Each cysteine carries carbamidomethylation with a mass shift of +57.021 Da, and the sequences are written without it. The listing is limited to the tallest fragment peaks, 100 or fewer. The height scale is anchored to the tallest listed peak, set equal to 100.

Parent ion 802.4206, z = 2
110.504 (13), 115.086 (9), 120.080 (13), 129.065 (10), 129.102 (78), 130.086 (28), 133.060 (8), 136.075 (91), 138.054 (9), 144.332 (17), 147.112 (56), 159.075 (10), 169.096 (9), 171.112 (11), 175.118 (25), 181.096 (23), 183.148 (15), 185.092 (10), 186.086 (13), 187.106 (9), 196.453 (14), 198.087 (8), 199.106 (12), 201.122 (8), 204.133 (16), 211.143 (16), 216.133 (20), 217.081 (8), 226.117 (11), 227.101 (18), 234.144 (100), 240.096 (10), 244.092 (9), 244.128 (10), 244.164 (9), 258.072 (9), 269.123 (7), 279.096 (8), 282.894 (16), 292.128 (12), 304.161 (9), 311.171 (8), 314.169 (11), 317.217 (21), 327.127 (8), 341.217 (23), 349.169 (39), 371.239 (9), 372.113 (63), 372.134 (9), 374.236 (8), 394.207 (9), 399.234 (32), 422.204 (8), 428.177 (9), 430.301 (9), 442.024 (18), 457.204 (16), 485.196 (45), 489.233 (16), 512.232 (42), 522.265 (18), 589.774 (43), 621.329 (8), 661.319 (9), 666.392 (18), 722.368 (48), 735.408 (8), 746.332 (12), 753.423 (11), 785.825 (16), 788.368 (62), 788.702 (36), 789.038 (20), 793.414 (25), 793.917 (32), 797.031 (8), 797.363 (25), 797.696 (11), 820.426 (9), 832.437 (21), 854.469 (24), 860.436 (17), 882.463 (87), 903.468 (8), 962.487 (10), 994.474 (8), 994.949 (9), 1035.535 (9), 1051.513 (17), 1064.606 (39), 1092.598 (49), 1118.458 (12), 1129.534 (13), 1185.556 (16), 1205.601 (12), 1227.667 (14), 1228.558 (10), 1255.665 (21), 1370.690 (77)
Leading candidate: RLEPAVSEPIYDSK (99%)
Mods: none
Chemical formula: C71H114N18O24
Error: +0.8 ppm
Share of listed intensity explained: 48%
Bond coverage: 8 of 13
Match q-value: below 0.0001
Protein: Nuclear factor kappa B subunit 1 (NFKB1, A0A671UFB7)
Residues: 198-211
Protein's organism: Sparus aurata
Stretches of unproven order: R1-E3, P4-V6, P9-I10
Marked peaks: y1 at 147.11, y2 at 234.14, y3 at 349.17, y4 at 512.23, y6 at 722.37, y11 at 1205.60, b3 at 399.23, b6 at 666.39, b7 at 753.42, b8 at 882.46, b10 at 1092.60, b11 at 1255.67, b12 at 1370.69, y1-H2O at 129.10, y1-NH3 at 130.09, y2-H2O at 216.13, b7-H2O at 735.41, b9-NH3 at 962.49, a3 at 371.24, a8 at 854.47, a10 at 1064.61, a11 at 1227.67, parent-H2O 2+ at 793.41, internal PIYD at 489.23, imm(Y) at 136.08, parent-H2O 2+ 13C at 793.92

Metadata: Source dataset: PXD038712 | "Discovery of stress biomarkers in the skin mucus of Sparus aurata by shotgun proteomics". The biological material was derived from Sparus aurata. Proteins were digested with trypsin. The mass spectrometer used for acquisition was Q Exactive.